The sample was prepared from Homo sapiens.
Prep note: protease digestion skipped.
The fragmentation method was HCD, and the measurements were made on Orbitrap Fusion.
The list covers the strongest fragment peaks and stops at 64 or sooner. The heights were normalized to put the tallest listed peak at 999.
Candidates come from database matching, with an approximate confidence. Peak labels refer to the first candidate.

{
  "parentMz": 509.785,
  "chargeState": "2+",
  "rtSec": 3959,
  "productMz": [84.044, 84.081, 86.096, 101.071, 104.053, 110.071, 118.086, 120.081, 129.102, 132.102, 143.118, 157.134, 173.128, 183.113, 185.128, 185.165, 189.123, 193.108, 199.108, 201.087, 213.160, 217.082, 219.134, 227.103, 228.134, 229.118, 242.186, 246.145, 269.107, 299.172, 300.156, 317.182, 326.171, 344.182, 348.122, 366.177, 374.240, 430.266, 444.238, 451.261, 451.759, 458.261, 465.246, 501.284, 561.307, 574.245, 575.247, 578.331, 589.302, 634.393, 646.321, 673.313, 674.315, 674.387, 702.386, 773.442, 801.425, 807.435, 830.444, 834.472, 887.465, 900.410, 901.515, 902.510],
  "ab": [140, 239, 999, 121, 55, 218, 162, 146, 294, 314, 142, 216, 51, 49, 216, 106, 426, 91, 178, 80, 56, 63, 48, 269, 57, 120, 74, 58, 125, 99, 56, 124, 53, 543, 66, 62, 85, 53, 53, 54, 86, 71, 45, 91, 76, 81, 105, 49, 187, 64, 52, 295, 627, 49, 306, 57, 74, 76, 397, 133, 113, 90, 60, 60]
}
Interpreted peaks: y1 at 132.102, y2 at 189.123, y3 at 317.182, y4 at 430.266, y5 at 561.307, b2 at 242.186, b4 at 458.261, b5 at 589.302, b6 at 702.386, b7 at 830.444, b8 at 887.465, b8++ at 444.238, y3-H2O at 299.172, y3-NH3 at 300.156, a6 at 674.387, int SEM at 348.122, E-H2O immonium at 84.044, K-NH3 immonium at 84.081, L/I immonium at 86.096, Q immonium at 101.071, M immonium at 104.053
Peptide matches:
1. KISEMIQGL - 99%
PTMs: none | Chemical formula: C44H79N11O14S | Theoretical neutral mass: 1017.5529 Da | Bond coverage: 6 of 8 | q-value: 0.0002
Probably co-isolated: LAAEFLKQV, charge 2, m/z 509.80; its peaks: y1 at 118.086, b2 at 185.128, y2 at 246.145, y3 at 374.240, y5 at 634.393, y7 at 834.472, b8 at 901.515